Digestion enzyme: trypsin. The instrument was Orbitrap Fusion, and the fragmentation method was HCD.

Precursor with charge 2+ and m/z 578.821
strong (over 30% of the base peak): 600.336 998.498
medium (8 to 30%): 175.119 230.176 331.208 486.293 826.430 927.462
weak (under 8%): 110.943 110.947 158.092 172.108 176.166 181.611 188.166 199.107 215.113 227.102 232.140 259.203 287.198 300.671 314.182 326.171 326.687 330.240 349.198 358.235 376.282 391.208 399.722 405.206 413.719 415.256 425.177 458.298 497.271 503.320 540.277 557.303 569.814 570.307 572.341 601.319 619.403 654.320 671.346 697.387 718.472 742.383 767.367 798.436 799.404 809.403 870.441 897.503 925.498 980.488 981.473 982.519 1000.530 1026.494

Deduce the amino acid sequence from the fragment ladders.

Neutral precursor mass: 1155.627 Da, from m/z 578.821 at charge 2+.

The y series goes from the C-terminus, and its starting value is water plus a proton (19.018):
y1 175.119: +156.101 = R
y2 232.140: +57.021 = G
y3 331.208: +99.068 = V
y5 557.303: +226.095 = a gap, perhaps E + P
y6 671.346: +114.043 = N
y7 742.383: +71.037 = A
y8 799.404: +57.021 = G
y9 870.441: +71.037 = A
Last y -> MH+ (whole peptide): 286.19 = G with the terminal +229.16

b ions, from the N-terminus, starting at a proton (1.007):
b? 358.235: +357.228 = a gap, perhaps Q, or A + G, after taking off the terminal +229.16
b? 415.256: +57.021 = G
b? 486.293: +71.037 = A
b? 600.336: +114.043 = N
b? 697.387: +97.051 = P
b? 826.430: +129.043 = E
b? 925.498: +99.068 = V
b? 982.519: +57.021 = G
Remainder from the last b ion to MH+ minus water: 156.11 = R

The sequence assigned to this spectrum is [+229.1629]-GAGANPEVGR, and its computed mass is 1155.620 Da.

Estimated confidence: 99%
Fragment annotation:
y1 175.119
y2 232.140
y3 331.208
y5 557.303
y6 671.346
y7 742.383
y8 799.404
y9 870.441
b2 358.235
b3 415.256
b4 486.293
b5 600.336
b6 697.387
b7 826.430
b8 925.498
b9 982.519
y1-17 158.092
y2-17 215.113
y3-17 314.182
y5-17 540.277
y6-17 654.320
y8-18^2 391.208
b7-17 809.403
a2 330.240
a7 798.436
a8 897.503
p-18^2 569.814
p-17^2 570.307
internal PE-28 199.107
internal PE 227.102
internal PEV 326.171